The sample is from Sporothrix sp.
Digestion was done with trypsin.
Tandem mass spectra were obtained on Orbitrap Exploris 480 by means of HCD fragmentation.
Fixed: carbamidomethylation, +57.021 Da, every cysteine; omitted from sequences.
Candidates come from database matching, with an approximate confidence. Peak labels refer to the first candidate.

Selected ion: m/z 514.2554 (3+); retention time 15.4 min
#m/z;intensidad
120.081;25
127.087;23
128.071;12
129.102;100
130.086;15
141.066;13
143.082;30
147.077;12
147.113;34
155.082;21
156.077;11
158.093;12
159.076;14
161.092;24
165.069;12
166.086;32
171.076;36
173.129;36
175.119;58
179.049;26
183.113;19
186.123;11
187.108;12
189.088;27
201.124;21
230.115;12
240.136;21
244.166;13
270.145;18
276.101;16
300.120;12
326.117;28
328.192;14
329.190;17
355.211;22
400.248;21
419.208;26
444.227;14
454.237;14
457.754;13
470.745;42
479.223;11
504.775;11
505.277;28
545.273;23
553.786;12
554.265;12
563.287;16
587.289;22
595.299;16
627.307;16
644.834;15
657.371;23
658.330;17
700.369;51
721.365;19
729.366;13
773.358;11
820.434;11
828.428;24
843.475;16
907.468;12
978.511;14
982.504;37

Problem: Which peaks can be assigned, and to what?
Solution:
175.12,y1
419.21,y3
721.37,y6
820.43,y7
907.47,y8
454.24,y8²⁺
978.51,y9
553.79,y10²⁺
627.31,y11²⁺
189.09,b2
158.09,y1-NH3
355.21,y3-CH4SO
657.37,y6-CH4SO
843.48,y8-CH4SO
545.27,y10-NH3²⁺
171.08,b2-H2O
270.15,b3-H2O
161.09,a2

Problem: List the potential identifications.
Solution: STVM[Oxidation]QASVSSKPM[Oxidation]R, 99%